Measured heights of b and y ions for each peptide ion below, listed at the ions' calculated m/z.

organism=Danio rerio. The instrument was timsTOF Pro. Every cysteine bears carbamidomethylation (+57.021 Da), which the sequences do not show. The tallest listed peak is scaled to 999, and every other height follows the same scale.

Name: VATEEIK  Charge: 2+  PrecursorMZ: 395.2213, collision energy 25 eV
[
1) 260.1969   195 <y2>
2) 272.1605   74 <b3>
3) 389.2395   257 <y3>
4) 401.2031   142 <b4>
5) 518.2820   331 <y4>
6) 619.3297   999 <y5>
7) 643.3297   80 <b6>
8) 690.3668   900 <y6>
]

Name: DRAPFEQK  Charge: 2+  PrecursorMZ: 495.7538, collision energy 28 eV
[
1) 272.1353   44 <b2>
2) 275.1714   321 <y2>
3) 343.1725   753 <b3>
4) 404.2140   282 <y3>
5) 440.2252   304 <b4>
6) 551.2824   97 <y4>
7) 587.2936   999 <b5>
8) 648.3351   572 <y5>
9) 716.3362   823 <b6>
10) 719.3723   330 <y6>
11) 844.3948   761 <b7>
]

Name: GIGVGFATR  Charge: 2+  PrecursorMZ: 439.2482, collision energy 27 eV
[
1) 276.1666   139 <y2>
2) 347.2037   223 <y3>
3) 494.2722   267 <y4>
4) 551.2936   999 <y5>
5) 650.3621   239 <y6>
6) 707.3835   724 <y7>
]

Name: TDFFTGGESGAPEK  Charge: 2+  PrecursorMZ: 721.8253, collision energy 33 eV
[
1) 217.0819   604 <b2>
2) 276.1554   406 <y2>
3) 364.1503   626 <b3>
4) 373.2082   604 <y3>
5) 444.2453   450 <y4>
6) 501.2668   329 <y5>
7) 511.2187   417 <b4>
8) 588.2988   252 <y6>
9) 612.2664   296 <b5>
10) 669.2878   198 <b6>
11) 717.3414   604 <y7>
12) 774.3629   230 <y8>
13) 831.3843   274 <y9>
14) 932.4319   999 <y10>
15) 1070.4425   659 <b11>
16) 1079.5004   494 <y11>
17) 1226.5688   241 <y12>
]

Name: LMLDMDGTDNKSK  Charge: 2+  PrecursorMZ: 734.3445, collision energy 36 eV
[
1) 245.1318   402 <b2>
2) 358.2159   124 <b3>
3) 362.2398   288 <y3>
4) 473.2428   999 <b4>
5) 476.2827   443 <y4>
6) 591.3097   278 <y5>
7) 604.2833   93 <b5>
8) 692.3574   608 <y6>
9) 719.3102   237 <b6>
10) 749.3788   618 <y7>
11) 864.4058   237 <y8>
12) 877.3794   299 <b8>
13) 992.4064   103 <b9>
14) 995.4462   278 <y9>
15) 1110.4731   433 <y10>
16) 1223.5573   258 <y11>
]

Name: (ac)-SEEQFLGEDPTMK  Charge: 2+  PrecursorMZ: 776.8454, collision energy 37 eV
[
1) 259.0925   877 <b2>
2) 278.1533   422 <y2>
3) 379.2010   344 <y3>
4) 388.1350   999 <b3>
5) 476.2537   422 <y4>
6) 516.1936   855 <b4>
7) 591.2807   100 <y5>
8) 663.2620   599 <b5>
9) 720.3232   433 <y6>
10) 776.3461   644 <b6>
11) 777.3447   611 <y7>
12) 833.3676   211 <b7>
13) 890.4288   300 <y8>
14) 1037.4972   200 <y9>
15) 1165.5558   100 <y10>
]

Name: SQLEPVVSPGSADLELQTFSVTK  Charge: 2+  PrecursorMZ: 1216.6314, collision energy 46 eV
[
1) 216.0979   284 <b2>
2) 329.1819   247 <b3>
3) 347.2289   321 <y3>
4) 434.2609   863 <y4>
5) 458.2245   333 <b4>
6) 555.2773   123 <b5>
7) 654.3457   271 <b6>
8) 682.3770   123 <y6>
9) 753.4141   160 <b7>
10) 810.4356   111 <y7>
11) 840.4462   469 <b8>
12) 923.5197   148 <y8>
13) 937.4989   506 <b9>
14) 1052.5623   999 <y9>
15) 1081.5524   111 <b11>
]

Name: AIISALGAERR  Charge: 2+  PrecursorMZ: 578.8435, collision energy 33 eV
[
1) 298.2125   423 <b3>
2) 331.2201   694 <y2>
3) 385.2445   169 <b4>
4) 456.2816   593 <b5>
5) 531.2997   999 <y4>
6) 588.3212   999 <y5>
7) 701.4053   931 <y6>
8) 772.4424   169 <y7>
9) 859.4744   491 <y8>
]

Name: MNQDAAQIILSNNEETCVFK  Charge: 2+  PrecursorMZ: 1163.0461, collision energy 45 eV
[
1) 246.0907   397 <b2>
2) 294.1812   289 <y2>
3) 374.1493   289 <b3>
4) 393.2496   481 <y3>
5) 489.1762   770 <b4>
6) 553.2803   325 <y4>
7) 560.2133   698 <b5>
8) 631.2504   590 <b6>
9) 654.3279   963 <y5>
10) 759.3090   710 <b7>
11) 783.3705   120 <y6>
12) 872.3931   759 <b8>
13) 912.4131   325 <y7>
14) 985.4772   361 <b9>
15) 1026.4561   289 <y8>
16) 1098.5612   578 <b10>
17) 1140.4990   999 <y9>
18) 1185.5933   132 <b11>
19) 1227.5310   722 <y10>
20) 1340.6151   132 <y11>
21) 1453.6991   120 <y12>
]

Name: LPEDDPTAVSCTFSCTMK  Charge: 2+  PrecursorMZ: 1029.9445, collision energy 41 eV
[
1) 340.1867   520 <b3>
2) 379.2010   187 <y3>
3) 455.2137   479 <b4>
4) 539.2316   427 <y4>
5) 570.2406   999 <b5>
6) 626.2637   312 <y5>
7) 667.2933   416 <b6>
8) 768.3410   343 <b7>
9) 773.3320   187 <y6>
10) 839.3781   406 <b8>
11) 938.4465   219 <b9>
12) 1121.4424   343 <y9>
13) 1220.5109   229 <y10>
14) 1286.5569   104 <b12>
15) 1680.6880   104 <b15>
]

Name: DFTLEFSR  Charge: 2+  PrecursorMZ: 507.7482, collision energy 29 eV
[
1) 262.1510   517 <y2>
2) 263.1026   306 <b2>
3) 364.1503   999 <b3>
4) 409.2194   999 <y3>
5) 538.2620   576 <y4>
6) 651.3461   223 <y5>
7) 752.3937   635 <y6>
]

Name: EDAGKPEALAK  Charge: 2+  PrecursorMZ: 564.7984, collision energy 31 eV
[
1) 218.1499   502 <y2>
2) 245.0768   216 <b2>
3) 316.1139   602 <b3>
4) 331.2340   736 <y3>
5) 373.1354   467 <b4>
6) 402.2711   836 <y4>
7) 501.2303   187 <b5>
8) 531.3137   251 <y5>
9) 598.2831   427 <b6>
10) 628.3665   999 <y6>
11) 727.3257   251 <b7>
12) 756.4614   280 <y7>
13) 798.3629   263 <b8>
14) 813.4829   350 <y8>
15) 884.5200   520 <y9>
16) 911.4469   181 <b9>
17) 982.4840   280 <b10>
18) 999.5469   53 <y10>
]

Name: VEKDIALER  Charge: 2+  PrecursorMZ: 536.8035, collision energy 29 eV
[
1) 229.1183   227 <b2>
2) 304.1616   503 <y2>
3) 417.2456   357 <y3>
4) 472.2402   252 <b4>
5) 488.2827   999 <y4>
6) 585.3243   187 <b5>
7) 601.3668   634 <y5>
8) 716.3937   601 <y6>
9) 844.4887   536 <y7>
10) 973.5313   349 <y8>
]